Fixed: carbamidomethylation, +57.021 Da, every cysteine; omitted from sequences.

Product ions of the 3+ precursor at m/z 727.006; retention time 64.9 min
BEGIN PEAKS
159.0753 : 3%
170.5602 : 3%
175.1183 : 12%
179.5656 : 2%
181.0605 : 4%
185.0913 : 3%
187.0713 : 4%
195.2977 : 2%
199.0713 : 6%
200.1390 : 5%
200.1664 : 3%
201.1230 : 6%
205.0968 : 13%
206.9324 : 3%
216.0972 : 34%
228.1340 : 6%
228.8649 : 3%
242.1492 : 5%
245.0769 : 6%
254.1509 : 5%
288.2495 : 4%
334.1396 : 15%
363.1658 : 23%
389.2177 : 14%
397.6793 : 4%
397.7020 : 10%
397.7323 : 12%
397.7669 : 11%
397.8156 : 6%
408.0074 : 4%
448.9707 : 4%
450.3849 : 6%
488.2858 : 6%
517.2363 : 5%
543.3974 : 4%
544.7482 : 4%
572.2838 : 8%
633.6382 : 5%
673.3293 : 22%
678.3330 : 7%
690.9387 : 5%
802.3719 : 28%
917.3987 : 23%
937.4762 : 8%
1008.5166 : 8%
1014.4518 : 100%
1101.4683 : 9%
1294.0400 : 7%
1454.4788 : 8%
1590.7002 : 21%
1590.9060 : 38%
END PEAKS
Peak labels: 175.12 = y1, 572.28 = y4, 673.33 = y5, 802.37 = y6, 917.40 = y7, 1014.45 = y8, 216.10 = b2, 363.17 = b3, 199.07 = b2-NH3, 1590.70 = b14-NH3, 185.09 = internal SP, 200.14 = internal QV-CO, 228.13 = internal QV, 242.15 = internal LQ, 245.08 = internal DE, 389.22 = internal QFL, 488.29 = internal FLQV
Peptide candidates: {"SQFLQVFNNSPDETAYYR": "99%"}
PTMs: none | Molecular formula: C98H139N25O32 | Calculated mass: 2178.0018 Da | Matched intensity: 58% | Cleavages seen: 8 of 17 | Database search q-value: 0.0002 | Measured neutral mass: 2177.996 Da | Residues whose order the peaks leave open: S1-Q2, L4-S10, A15-Y17

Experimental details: Source organism: Schistosoma mansoni. Sample details: material: esophageal fragment of adult worm; time: adult, 45 days after mouse infection. Cleavage enzyme: trypsin. The mass spectrometer was Q Exactive HF.